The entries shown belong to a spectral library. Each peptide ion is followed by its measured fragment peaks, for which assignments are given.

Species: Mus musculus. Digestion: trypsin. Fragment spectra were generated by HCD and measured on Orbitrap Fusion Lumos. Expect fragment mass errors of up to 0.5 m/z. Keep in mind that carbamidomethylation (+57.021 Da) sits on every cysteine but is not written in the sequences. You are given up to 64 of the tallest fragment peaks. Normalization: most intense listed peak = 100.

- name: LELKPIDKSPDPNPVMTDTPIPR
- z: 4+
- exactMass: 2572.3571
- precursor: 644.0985
# Peak m/z,I %,Ion
129.1,13,
169.1,11,
173.2,7,
175.1,9,y1
185.1,9,
197.2,6,
212.2,7,
214.2,7,
215.2,9,a2
217.2,7,
241.9,18,y4^2
243.1,11,
322.3,10,
340.5,3,
356.2,7,b3
365.0,3,
385.3,3,y3
391.4,4,
436.4,7,
437.4,5,
477.9,7,
482.3,30,y4
483.4,33,b13^3
484.3,9,
515.8,12,
533.7,7,
539.6,10,
544.4,9,
583.3,22,y5
584.4,11,y5 iso1
635.4,40,
640.3,15,
685.1,13,
698.3,23,y6
716.1,17,
724.6,100,b13^2
725.5,30,
756.2,9,
776.6,8,
799.4,15,y7
800.3,12,
815.3,8,
822.5,19,b15^2
823.4,10,
861.4,9,
888.1,10,b16^2
912.4,8,y8-18
930.4,36,y8
931.4,22,y8 iso1
932.4,11,
964.5,6,
996.1,6,b18^2
1024.6,3,b9
1029.2,4,
1037.6,3,
1046.5,14,b19^2
1047.5,7,
1060.6,2,
1105.6,2,
1126.7,2,
1160.6,5,
1161.6,4,
1236.6,2,b11
1237.5,2,
Estimated confidence: 0.99